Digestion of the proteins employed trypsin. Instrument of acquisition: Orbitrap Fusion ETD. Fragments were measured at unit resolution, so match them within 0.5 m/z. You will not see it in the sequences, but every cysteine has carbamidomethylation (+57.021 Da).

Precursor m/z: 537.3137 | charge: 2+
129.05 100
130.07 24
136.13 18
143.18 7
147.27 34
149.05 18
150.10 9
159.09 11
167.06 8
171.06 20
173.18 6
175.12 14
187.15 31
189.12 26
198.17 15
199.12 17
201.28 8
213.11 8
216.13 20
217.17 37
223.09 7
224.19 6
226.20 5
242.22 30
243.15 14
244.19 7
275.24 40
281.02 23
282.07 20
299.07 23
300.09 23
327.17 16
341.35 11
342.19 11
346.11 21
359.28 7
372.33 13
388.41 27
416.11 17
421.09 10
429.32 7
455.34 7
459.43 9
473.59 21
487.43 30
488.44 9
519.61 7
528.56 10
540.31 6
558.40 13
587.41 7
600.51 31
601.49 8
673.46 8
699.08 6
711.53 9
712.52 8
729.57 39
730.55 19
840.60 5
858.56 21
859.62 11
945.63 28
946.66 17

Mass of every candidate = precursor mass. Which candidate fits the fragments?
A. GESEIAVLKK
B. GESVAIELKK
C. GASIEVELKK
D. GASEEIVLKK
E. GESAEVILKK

Best fit: D

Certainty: 0.99
Peak labels: 129.05 = b(2)+ | 147.27 = y(1)+ | 198.17 = b(3)-H2O+ | 216.13 = b(3)+ | 275.24 = y(2)+ | 327.17 = b(4)-H2O+ | 388.41 = y(3)+ | 473.59 = y(8)++ | 487.43 = y(4)+ | 488.44 = y(4)+ isotope | 528.56 = parent-H2O++ | 587.41 = b(6)+ | 600.51 = y(5)+ | 601.49 = y(5)+ isotope | 711.53 = y(6)-H2O+ | 729.57 = y(6)+ | 730.55 = y(6)+ isotope | 840.60 = y(7)-H2O+ | 858.56 = y(7)+ | 859.62 = y(7)+ isotope | 945.63 = y(8)+ | 946.66 = y(8)+ isotope